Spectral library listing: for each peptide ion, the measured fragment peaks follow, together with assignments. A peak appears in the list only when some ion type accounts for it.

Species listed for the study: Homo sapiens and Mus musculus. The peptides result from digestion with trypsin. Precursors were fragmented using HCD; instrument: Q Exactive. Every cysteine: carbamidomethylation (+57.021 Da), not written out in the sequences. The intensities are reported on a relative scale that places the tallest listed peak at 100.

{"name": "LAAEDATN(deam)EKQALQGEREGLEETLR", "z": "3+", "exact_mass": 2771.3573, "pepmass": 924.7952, "Mz": [201.0869, 256.1670, 316.1139, 357.2137, 385.2083, 389.2510, 482.2243, 500.2345, 518.2942, 571.2711, 644.8322, 654.3120, 672.3192, 708.8577, 765.3915, 787.3443, 800.9195, 839.7408, 863.4224, 864.9485, 887.1003, 918.7880, 928.9932, 984.5076, 993.5172, 1042.5312, 1051.0323, 1093.0425, 1101.5551, 1128.5605, 1137.0747, 1185.5813, 1194.5902, 1250.5906, 1259.1185, 1294.6349], "height": [11, 16, 14, 5, 8, 6, 6, 13, 5, 6, 9, 6, 5, 7, 5, 13, 10, 12, 39, 12, 18, 14, 21, 7, 100, 9, 68, 8, 52, 5, 35, 6, 35, 7, 14, 20], "label": ["internal AE", "b3", "internal AED", "a4", "b4", "y3", "b5-H2O", "b5", "y4", "b6", "y11(2+)", "b7-H2O", "b7", "y12(2+)", "y13(2+)", "b8", "y14(2+)", "y22(3+)", "y23(3+)", "y15(2+)", "y24(3+)", "precursor-H2O(3+)", "y16(2+)", "y17-H2O(2+)", "y17(2+)", "y18-NH3(2+)", "y18(2+)", "y19-NH3(2+)", "y19(2+)", "y20-NH3(2+)", "y20(2+)", "y21-H2O(2+)", "y21(2+)", "y22-NH3(2+)", "y22(2+)", "y23(2+)"]}
Match probability: 0.99